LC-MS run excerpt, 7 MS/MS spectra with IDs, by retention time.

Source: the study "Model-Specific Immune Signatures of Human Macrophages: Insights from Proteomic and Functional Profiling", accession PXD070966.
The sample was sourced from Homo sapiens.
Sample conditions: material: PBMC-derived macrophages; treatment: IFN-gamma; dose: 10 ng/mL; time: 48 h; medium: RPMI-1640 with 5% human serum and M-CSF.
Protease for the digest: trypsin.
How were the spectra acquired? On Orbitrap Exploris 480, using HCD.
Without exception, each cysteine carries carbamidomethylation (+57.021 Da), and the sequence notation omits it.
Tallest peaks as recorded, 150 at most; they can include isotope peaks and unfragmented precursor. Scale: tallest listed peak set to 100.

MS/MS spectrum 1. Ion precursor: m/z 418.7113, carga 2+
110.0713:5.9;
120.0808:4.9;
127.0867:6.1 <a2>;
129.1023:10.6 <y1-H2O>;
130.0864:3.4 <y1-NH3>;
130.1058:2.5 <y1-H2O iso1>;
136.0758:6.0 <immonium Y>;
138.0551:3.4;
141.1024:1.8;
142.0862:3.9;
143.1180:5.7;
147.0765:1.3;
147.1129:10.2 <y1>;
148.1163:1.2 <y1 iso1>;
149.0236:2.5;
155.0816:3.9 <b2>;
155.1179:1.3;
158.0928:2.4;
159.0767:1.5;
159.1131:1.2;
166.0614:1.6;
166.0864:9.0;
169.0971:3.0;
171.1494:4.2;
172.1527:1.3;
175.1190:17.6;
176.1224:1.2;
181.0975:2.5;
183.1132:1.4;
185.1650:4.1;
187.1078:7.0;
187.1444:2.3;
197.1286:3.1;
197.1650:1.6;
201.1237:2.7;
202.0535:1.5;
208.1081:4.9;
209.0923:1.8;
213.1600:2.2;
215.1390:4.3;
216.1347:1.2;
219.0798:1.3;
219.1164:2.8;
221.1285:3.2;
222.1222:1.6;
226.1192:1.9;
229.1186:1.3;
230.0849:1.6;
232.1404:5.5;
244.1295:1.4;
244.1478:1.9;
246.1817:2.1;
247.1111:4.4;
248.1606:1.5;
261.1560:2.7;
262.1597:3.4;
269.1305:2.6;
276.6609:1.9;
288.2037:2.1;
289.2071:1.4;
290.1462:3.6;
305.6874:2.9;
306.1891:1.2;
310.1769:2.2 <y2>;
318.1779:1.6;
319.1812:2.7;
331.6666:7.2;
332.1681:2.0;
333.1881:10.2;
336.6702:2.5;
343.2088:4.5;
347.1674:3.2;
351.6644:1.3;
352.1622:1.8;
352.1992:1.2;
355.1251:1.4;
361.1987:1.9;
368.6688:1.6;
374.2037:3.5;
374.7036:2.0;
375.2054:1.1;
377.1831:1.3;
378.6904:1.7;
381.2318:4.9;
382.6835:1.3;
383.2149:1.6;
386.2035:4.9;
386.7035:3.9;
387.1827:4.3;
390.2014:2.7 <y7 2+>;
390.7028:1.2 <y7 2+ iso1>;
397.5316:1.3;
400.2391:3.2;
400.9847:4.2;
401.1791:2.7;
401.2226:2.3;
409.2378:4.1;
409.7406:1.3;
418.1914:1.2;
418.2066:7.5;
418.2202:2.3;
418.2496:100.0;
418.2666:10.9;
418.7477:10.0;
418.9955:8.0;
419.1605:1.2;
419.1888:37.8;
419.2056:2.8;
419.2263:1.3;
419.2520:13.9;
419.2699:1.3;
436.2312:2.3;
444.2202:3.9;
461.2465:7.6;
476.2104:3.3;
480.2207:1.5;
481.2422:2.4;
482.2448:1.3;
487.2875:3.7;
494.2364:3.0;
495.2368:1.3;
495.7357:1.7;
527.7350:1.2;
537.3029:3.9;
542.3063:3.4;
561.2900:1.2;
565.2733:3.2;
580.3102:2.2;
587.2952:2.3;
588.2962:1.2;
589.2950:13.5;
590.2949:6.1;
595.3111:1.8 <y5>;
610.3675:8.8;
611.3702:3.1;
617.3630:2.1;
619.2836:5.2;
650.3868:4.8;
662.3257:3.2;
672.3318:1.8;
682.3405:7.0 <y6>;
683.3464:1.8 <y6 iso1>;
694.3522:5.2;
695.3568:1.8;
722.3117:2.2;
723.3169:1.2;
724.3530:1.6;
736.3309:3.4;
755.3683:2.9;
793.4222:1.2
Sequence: GPSADVYK, probability 0.90
Bond coverage: 5 of 7 | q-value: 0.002
Likely interfering peptide: TIHEVNVQGTR (3+, m/z 418.56): 175.1190: y1, 215.1390: b2, 333.1881: y3, 352.1992: b3, 461.2465: y4, 481.2422: b4, 580.3102: b5, 694.3522: b6, 793.4222: b7

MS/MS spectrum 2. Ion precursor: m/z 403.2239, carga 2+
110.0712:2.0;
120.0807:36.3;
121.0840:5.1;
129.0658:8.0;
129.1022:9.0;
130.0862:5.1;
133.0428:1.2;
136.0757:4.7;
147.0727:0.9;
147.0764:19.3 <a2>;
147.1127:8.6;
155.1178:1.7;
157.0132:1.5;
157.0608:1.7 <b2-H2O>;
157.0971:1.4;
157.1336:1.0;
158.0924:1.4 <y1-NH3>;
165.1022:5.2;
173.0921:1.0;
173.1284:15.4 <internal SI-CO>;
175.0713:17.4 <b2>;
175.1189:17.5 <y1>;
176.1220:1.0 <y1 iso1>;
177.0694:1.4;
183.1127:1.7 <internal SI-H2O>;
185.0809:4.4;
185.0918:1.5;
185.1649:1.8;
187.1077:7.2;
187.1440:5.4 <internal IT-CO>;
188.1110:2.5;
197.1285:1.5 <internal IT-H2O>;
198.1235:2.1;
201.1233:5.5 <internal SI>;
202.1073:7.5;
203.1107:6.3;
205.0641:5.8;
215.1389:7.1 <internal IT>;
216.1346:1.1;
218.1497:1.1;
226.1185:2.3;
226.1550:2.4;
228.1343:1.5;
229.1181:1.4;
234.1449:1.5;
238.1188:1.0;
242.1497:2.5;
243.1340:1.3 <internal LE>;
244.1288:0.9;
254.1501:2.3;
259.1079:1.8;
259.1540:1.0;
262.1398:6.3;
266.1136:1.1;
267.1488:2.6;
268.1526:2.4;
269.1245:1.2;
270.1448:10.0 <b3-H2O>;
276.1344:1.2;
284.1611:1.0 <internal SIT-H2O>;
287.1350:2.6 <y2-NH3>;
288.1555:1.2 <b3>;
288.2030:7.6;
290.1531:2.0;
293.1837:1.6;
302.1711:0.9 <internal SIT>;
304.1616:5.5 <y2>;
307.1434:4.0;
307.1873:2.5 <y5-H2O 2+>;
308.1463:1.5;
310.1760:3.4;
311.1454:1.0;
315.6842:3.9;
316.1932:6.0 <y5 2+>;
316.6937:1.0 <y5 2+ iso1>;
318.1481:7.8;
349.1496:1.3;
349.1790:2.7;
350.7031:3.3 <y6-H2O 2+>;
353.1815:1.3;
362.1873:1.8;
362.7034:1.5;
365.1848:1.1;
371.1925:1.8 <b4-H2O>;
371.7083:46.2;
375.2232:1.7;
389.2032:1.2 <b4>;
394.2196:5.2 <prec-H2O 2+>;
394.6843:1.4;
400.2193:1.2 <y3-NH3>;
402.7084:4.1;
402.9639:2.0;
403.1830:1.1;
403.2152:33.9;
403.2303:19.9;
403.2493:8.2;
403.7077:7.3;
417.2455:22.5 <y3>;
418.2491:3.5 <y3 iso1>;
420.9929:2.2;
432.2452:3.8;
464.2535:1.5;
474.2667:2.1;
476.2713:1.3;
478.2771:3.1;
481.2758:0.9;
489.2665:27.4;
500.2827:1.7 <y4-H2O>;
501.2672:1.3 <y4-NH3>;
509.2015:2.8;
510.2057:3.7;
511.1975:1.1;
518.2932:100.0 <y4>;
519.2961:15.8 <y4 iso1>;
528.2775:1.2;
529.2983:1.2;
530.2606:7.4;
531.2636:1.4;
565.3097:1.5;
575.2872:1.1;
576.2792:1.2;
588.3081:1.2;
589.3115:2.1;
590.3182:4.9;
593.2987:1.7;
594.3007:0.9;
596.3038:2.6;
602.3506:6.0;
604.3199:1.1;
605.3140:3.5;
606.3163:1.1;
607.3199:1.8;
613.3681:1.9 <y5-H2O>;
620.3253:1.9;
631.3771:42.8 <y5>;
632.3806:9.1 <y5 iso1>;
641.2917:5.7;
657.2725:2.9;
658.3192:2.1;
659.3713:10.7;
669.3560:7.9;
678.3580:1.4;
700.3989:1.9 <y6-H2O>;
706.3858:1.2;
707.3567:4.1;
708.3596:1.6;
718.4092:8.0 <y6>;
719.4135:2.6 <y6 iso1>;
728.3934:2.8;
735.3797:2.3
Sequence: SSITLER, probability 0.99
Bond coverage: 6 of 6 | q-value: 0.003
Likely interfering peptide: M(+15.99)GIGGLDK (2+, m/z 403.71): 147.1127: y1, 205.0641: b2, 262.1398: y2, 318.1481: b3, 375.2232: y3, 432.2452: y4, 489.2665: y5, 602.3506: y6, 659.3713: y7

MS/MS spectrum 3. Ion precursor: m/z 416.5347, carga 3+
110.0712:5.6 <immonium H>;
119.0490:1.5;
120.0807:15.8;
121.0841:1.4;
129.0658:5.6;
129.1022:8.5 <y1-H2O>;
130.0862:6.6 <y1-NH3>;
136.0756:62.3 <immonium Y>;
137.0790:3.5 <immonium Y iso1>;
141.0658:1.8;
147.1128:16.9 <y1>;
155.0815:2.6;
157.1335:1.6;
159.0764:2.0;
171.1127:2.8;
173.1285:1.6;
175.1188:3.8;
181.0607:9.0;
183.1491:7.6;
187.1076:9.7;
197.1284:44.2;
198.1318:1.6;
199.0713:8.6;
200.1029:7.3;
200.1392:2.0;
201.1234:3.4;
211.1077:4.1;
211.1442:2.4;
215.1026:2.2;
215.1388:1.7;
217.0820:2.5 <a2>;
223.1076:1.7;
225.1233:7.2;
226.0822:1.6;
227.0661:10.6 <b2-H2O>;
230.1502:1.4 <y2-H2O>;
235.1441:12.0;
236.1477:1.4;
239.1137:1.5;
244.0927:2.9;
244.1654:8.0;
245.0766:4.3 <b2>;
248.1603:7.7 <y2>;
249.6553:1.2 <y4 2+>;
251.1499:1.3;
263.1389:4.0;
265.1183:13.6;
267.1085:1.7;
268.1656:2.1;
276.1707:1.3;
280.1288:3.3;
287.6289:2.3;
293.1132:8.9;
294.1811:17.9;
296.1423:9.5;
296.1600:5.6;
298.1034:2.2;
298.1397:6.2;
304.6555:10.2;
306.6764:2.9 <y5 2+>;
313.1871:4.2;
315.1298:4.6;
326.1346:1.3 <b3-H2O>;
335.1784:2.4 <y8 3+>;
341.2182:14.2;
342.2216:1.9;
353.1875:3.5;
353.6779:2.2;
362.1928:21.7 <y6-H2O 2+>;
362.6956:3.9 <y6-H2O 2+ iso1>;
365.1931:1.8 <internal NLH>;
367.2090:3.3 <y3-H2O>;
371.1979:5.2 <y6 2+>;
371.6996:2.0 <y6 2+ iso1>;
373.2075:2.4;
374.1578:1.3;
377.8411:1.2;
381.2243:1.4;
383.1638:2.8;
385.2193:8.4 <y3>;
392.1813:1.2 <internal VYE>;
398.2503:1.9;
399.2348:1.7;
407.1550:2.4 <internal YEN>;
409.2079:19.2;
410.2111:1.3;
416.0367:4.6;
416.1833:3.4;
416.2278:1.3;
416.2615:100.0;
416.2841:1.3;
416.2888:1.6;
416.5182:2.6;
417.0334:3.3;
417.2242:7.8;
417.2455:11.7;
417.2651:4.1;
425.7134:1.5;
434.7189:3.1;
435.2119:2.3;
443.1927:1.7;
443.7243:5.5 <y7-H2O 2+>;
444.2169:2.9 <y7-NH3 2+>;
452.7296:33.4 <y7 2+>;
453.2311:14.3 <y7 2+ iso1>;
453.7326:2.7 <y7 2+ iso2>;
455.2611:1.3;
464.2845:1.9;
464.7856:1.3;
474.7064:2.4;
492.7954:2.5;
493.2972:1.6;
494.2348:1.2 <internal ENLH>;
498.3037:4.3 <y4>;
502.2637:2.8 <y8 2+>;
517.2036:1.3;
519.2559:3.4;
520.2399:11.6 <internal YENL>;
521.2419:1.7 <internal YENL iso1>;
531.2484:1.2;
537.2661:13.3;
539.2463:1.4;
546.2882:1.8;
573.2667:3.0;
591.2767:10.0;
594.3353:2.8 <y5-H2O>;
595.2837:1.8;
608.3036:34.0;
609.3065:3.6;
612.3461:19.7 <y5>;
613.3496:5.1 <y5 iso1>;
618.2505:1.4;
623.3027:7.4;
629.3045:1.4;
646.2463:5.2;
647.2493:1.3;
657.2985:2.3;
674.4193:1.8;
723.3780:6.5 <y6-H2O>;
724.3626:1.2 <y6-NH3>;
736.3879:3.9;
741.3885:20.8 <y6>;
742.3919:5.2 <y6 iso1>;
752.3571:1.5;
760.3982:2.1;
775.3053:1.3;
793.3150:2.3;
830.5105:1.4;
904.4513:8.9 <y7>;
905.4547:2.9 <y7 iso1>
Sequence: EDVYENLHTK, probability 0.99
Bond coverage: 8 of 9 | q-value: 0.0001

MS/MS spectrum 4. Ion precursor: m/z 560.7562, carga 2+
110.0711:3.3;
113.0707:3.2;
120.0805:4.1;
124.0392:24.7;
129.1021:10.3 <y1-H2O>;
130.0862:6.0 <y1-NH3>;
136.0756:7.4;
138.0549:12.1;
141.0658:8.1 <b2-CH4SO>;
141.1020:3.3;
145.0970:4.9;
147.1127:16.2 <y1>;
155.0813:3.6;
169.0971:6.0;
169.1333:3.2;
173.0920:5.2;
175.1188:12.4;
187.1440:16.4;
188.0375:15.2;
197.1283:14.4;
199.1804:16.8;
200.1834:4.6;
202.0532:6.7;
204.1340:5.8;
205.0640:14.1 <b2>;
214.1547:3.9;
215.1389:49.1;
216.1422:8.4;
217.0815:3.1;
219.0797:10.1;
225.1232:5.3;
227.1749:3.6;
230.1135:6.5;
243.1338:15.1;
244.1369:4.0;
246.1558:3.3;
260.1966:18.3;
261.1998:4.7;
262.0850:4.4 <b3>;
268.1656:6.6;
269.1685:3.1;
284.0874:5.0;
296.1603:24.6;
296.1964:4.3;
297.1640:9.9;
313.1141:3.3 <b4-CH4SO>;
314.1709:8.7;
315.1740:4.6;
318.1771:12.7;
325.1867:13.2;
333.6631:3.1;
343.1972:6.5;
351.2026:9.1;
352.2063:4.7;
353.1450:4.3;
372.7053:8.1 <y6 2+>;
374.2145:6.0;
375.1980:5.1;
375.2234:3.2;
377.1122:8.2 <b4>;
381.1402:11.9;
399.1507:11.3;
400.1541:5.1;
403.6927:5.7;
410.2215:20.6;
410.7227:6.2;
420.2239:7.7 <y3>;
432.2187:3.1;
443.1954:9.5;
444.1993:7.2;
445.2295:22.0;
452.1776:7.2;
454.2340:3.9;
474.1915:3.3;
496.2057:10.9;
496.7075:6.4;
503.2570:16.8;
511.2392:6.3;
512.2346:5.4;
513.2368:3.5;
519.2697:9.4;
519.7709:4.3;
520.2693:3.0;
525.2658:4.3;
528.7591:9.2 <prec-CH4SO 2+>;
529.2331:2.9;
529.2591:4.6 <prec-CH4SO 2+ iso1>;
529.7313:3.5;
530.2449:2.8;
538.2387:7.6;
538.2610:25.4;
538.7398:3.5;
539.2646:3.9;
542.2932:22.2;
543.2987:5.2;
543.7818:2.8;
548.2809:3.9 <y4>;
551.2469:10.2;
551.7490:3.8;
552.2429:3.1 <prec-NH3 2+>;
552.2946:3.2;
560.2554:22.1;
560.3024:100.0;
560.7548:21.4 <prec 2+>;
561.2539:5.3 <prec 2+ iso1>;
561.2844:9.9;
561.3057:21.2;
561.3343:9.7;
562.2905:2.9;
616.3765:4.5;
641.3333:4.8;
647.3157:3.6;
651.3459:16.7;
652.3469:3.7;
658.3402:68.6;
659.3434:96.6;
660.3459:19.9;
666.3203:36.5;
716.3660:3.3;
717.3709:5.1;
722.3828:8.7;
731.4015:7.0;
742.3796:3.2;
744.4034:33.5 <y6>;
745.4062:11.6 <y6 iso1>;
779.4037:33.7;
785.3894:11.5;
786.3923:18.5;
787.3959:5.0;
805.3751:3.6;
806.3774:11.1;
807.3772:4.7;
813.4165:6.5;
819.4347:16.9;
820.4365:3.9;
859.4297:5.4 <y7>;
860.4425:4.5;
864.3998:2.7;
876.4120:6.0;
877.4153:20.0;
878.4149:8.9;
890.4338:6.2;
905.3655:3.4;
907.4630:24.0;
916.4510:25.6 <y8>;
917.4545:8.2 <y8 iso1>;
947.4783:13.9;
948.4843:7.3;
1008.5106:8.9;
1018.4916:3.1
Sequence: GM(+15.99)GDPVQSWK, probability 0.90
Bond coverage: 6 of 9 | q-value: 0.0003
Likely interfering peptide: LTQLYEQAR (2+, m/z 561.30): 175.1188: y1, 215.1389: b2, 246.1558: y2, 343.1972: b3, 374.2145: y3, 503.2570: y4, 666.3203: y5, 779.4037: y6, 907.4630: y7, 947.4783: b8, 1008.5106: y8

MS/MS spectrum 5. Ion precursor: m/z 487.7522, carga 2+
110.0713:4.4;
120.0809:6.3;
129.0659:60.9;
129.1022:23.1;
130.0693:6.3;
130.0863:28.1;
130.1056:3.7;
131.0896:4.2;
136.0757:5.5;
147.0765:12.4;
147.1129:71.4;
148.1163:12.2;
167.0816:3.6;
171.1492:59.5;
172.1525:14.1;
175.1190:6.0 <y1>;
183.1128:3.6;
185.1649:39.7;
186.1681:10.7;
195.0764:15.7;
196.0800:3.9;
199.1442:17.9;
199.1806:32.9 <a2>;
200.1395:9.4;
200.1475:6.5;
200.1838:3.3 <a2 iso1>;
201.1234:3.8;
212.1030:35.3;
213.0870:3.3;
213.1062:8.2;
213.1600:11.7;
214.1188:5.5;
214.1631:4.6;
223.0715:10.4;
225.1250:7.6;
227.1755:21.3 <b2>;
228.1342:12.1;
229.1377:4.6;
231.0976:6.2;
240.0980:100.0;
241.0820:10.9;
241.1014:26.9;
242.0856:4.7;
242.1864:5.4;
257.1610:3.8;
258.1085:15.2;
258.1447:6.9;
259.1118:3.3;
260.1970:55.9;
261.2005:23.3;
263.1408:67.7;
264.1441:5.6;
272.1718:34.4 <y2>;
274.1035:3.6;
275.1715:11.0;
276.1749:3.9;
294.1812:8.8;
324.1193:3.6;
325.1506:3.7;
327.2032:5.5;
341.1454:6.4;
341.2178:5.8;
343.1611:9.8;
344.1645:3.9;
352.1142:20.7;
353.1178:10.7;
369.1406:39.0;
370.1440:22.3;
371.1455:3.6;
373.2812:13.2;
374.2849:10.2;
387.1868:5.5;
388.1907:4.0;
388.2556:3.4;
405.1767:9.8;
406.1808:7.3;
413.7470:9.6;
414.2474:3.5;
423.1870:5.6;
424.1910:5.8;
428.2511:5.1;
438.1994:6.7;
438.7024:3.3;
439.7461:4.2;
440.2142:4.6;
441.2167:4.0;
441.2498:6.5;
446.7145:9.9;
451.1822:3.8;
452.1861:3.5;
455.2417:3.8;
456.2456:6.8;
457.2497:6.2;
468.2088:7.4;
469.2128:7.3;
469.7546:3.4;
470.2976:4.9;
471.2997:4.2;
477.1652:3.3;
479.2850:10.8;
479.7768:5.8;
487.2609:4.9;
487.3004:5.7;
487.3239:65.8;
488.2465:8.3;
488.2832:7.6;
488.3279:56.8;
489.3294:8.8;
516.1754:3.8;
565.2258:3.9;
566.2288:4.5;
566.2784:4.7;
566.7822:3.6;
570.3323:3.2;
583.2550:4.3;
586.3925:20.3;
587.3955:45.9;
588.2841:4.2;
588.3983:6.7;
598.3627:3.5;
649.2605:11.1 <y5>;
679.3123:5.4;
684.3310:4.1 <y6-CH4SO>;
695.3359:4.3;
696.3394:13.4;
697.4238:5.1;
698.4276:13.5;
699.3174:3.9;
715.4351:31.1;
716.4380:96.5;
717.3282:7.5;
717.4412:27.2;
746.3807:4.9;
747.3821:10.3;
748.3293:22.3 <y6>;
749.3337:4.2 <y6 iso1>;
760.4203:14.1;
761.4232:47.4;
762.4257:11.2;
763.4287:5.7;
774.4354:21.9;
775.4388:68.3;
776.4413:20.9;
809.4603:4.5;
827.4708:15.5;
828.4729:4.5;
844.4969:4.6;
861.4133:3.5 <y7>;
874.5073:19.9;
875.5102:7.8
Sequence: LLVDM(+15.99)DPR, probability 0.90
Bond coverage: 5 of 7 | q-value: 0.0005
Likely interfering peptide: EQEVNILK (2+, m/z 486.77): 147.1129: y1, 258.1085: b2, 260.1970: y2, 373.2812: y3, 487.3239: y4, 586.3925: y5, 715.4351: y6

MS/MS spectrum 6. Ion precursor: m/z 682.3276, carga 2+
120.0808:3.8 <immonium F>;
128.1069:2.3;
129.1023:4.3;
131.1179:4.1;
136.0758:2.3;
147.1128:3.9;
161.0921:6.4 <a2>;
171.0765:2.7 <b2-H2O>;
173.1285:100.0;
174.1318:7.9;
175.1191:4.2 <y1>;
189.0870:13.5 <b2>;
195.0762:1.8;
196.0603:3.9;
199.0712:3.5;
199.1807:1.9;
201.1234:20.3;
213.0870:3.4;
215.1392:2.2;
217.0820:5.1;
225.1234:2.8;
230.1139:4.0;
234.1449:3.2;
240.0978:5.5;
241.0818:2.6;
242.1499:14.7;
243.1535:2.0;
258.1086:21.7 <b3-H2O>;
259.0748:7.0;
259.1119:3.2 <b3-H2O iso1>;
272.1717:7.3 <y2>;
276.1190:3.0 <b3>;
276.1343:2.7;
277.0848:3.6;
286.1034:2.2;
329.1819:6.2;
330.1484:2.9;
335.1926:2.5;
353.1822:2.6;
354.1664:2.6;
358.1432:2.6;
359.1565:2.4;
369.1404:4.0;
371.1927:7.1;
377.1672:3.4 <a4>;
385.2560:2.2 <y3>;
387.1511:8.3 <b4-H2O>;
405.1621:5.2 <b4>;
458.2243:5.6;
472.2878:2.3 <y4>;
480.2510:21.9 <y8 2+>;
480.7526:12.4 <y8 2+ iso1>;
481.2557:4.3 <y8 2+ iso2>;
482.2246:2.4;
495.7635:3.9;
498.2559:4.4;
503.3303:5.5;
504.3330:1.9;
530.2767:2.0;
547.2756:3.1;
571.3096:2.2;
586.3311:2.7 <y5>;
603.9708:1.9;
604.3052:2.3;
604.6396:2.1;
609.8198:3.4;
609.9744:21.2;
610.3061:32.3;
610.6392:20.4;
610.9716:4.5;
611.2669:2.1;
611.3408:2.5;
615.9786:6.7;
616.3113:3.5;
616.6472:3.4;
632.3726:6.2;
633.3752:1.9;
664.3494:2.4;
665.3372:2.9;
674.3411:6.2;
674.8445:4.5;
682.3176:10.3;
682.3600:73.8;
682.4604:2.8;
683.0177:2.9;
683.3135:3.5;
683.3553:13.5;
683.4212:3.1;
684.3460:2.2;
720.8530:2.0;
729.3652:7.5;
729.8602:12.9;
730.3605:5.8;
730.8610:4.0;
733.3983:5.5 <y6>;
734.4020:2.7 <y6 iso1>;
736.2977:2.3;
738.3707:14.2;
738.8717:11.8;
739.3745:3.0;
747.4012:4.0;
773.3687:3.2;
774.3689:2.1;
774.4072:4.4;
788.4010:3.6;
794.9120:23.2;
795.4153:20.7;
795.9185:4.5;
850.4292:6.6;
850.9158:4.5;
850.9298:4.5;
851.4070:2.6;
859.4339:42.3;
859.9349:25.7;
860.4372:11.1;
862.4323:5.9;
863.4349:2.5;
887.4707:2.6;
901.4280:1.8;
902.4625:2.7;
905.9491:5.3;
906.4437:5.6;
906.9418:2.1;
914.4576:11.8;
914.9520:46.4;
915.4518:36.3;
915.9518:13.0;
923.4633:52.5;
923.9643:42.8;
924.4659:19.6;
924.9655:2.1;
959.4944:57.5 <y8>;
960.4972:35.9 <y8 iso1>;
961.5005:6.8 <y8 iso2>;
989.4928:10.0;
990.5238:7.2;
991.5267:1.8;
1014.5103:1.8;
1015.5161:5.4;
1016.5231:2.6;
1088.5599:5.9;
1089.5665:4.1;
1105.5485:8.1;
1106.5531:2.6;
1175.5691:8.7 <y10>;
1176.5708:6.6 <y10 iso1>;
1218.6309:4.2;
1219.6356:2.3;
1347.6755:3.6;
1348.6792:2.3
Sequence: TSSEPEFNSLPR, probability 0.99
Bond coverage: 9 of 11 | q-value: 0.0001
Likely interfering peptide: SIQEIQELDKDDESLRK (3+, m/z 682.68): 147.1128: y1, 201.1234: b2, 329.1819: b3, 458.2243: b4, 503.3303: y4, 571.3096: b5, 632.3726: y5, 747.4012: y6, 862.4323: y7, 990.5238: y8, 1105.5485: y9, 1218.6309: y10, 1347.6755: y11

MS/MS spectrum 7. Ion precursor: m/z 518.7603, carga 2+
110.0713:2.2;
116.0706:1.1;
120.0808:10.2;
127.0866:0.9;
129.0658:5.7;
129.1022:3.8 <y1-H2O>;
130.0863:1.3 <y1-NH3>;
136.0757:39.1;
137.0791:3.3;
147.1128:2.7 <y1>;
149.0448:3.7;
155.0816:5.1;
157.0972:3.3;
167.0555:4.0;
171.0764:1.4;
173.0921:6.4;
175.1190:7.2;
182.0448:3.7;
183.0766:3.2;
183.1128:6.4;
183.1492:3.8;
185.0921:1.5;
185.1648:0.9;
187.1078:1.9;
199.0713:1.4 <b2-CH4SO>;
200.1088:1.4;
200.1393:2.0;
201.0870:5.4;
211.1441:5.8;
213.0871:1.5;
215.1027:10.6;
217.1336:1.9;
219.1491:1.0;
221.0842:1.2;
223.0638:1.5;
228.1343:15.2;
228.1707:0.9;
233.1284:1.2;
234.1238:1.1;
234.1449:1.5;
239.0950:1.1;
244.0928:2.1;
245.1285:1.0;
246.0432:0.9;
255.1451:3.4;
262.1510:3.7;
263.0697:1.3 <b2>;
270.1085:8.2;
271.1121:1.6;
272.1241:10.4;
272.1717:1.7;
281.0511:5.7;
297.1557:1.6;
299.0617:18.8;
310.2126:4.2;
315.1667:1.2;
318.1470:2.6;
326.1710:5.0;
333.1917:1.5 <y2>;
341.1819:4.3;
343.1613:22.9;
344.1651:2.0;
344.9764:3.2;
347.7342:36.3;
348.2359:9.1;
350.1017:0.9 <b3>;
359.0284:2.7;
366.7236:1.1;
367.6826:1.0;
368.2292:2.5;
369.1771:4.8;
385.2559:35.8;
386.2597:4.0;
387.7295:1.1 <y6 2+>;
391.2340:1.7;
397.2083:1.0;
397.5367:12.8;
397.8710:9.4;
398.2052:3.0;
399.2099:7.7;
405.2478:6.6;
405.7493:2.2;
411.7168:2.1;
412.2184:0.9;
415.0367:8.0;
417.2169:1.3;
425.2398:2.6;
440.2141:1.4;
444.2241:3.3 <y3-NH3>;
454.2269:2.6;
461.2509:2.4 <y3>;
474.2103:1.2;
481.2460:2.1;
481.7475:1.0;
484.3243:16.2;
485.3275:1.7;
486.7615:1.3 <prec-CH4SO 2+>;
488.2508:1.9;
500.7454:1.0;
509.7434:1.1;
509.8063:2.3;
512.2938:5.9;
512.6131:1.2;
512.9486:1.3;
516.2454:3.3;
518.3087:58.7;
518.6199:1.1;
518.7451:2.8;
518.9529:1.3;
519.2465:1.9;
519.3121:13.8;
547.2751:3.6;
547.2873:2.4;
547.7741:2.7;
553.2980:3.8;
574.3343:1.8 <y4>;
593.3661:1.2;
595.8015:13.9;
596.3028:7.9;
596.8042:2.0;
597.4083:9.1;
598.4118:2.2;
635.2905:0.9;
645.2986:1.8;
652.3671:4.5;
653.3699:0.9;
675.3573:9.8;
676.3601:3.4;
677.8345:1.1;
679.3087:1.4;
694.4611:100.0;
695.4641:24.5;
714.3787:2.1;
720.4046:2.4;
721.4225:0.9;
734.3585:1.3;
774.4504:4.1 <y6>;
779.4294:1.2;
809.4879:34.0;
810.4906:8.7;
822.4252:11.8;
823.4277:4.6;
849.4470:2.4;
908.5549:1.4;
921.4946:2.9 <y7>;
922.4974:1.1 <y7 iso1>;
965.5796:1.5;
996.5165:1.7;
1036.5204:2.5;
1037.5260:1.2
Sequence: DM(+15.99)SIIQWK, probability 0.90
Bond coverage: 7 of 7 | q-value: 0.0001